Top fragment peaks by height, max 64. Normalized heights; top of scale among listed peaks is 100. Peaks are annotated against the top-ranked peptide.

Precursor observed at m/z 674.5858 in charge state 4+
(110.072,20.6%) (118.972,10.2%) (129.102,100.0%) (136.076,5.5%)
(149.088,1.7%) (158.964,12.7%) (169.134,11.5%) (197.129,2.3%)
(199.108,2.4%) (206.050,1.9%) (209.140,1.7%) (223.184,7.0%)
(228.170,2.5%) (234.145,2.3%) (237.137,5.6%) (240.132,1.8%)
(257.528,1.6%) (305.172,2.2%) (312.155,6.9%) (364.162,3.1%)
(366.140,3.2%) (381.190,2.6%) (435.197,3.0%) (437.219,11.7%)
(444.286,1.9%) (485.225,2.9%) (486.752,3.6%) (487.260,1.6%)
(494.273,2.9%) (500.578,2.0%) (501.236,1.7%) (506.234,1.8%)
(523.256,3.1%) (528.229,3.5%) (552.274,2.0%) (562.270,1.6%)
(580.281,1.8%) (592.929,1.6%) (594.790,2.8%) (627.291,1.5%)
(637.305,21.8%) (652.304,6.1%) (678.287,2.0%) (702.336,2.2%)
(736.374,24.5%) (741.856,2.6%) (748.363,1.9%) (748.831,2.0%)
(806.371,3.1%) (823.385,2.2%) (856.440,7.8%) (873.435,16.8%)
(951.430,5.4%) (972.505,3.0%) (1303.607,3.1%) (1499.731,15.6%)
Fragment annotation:
  523.256 y4
  637.305 y5 +N
  736.374 y6 +V
  873.435 y7 +H
  437.219 y7^2
  972.505 y8 +V
  486.752 y8^2
  594.790 y10^2 +TD
  1303.607 y11 +D
  652.304 y11^2
  435.197 y11^3
  1499.731 y13 +PV
  500.578 y13^3
  702.336 y18^3
  823.385 y21^3 +PEH
  228.170 b2 +VK
  506.234 y4-NH3
  741.856 y13-NH3^2
  169.134 PV-CO internal
  197.129 PV internal
  312.155 PVD internal
  364.162 PEH internal
  528.229 PVDTD internal
  678.287 PEHANE internal
  110.072 imm H
  136.076 imm Y
Peptide call: VKPEHANEKYPVDTDVHVNW[+3.9949]TGR, probability 0.35; something else, probability 0.65

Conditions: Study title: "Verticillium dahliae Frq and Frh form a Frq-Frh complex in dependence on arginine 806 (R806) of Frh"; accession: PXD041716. This one is from Verticillium dahliae JR2. Sample details: strain: JR2; material: mycelium; medium: simulated xylem medium; time: 2 days; extract: GFP pull-down eluate. The peptides result from digestion with trypsin. The instrument used was Q Exactive HF. Charge deconvolution was applied to those fragments whose charge was readable.